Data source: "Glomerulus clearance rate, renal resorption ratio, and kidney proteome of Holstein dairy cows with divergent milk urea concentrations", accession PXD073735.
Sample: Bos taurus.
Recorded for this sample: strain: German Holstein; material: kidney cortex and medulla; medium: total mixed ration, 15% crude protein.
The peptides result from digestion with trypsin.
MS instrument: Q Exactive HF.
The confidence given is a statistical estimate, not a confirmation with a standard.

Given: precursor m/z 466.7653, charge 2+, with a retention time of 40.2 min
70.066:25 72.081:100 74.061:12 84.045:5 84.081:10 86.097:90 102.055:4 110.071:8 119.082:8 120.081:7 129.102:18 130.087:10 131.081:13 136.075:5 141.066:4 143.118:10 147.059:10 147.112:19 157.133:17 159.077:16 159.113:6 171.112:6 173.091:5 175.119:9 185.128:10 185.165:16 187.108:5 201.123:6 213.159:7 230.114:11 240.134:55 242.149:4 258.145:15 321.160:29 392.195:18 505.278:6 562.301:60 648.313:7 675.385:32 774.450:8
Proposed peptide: ASVLGLAC[+71.0371]K
Confidence: 99%
Close rivals: nothing close
Elemental formula: C40H73N11O12S
Monoisotopic mass: 931.5161 Da
Intensity explained: 83%
Protein match: Glutamyl aminopeptidase (ENPEP, Q32LQ0)
Location: 747-755
Species: Bos taurus
Neutral mass: 931.516 Da
Fragment assignments:
70.066 25 unknown
72.081 100 immonium V
74.061 12 unknown
84.045 5 unknown
84.081 10 immonium K-NH3
86.097 90 immonium L/I
102.055 4 unknown
110.071 8 unknown
119.082 8 unknown
120.081 7 unknown
129.102 18 y1-H2O
130.087 10 y1-NH3
131.081 13 a2
136.075 5 unknown
141.066 4 b2-H2O
143.118 10 LG-CO internal
147.059 10 unknown
147.112 19 y1
157.133 17 LA-CO internal
159.077 16 b2
159.113 6 SV-CO internal
171.112 6 LG internal
173.091 5 unknown
175.119 9 unknown
185.128 10 LA internal
185.165 16 VL-CO internal
187.108 5 SV internal
201.123 6 unknown
213.159 7 VL internal
230.114 11 unknown
240.134 55 b3-H2O
242.149 4 GLA internal
258.145 15 b3
321.160 29 y2
392.195 18 y3
505.278 6 y4
562.301 60 y5
648.313 7 unknown
675.385 32 y6
774.450 8 y7